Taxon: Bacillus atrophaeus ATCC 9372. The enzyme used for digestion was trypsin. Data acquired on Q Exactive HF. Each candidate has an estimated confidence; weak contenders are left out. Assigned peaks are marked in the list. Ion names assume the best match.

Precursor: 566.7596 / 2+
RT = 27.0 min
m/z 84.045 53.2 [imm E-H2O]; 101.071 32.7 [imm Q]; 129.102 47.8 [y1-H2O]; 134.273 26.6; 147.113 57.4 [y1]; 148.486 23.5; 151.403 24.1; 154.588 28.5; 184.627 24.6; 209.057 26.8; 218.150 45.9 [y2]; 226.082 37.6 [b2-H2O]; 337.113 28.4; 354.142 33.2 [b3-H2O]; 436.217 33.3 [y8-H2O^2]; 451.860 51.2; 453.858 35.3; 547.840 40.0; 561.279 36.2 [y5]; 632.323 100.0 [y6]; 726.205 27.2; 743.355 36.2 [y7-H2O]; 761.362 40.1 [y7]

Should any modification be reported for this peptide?
No reportable modification.

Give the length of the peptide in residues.
It contains 10 residues.

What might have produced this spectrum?
ENQEADDLAK [0.99]

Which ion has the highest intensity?
Ion: y6. m/z: 632.323. Corresponds to the last 6 residues (ADDLAK), charge 1+.

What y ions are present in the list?
y1, y2, y5, y6 and y7.